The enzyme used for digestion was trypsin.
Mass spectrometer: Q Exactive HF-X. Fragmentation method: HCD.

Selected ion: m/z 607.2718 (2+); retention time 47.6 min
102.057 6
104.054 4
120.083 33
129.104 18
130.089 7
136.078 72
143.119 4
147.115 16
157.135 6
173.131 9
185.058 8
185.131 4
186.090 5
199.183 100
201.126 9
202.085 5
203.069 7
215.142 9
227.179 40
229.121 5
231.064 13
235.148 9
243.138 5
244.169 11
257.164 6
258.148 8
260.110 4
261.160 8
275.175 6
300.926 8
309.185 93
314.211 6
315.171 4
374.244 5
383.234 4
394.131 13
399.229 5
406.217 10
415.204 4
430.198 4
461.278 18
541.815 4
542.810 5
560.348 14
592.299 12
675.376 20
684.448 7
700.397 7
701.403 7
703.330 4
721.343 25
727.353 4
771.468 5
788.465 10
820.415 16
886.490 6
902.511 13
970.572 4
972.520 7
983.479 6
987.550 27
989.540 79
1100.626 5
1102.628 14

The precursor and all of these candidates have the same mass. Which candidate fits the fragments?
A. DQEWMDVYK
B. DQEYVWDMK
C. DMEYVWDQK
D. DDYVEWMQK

D, peptide DDYVEWMQK.

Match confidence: 0.99
Peak assignments: imm(Y) 136.08; y5 721.34; y1-H2O 129.10; y6 820.42; y1 147.12; b2 231.06; b3 394.13; y4 592.30; y3 406.22; y2-NH3 258.15; y1-NH3 130.09; a2 203.07; y2-H2O 257.16; y2 275.18; imm(E) 102.06; y7 983.48; y5-H2O 703.33; int VEW 415.20; imm(M) 104.05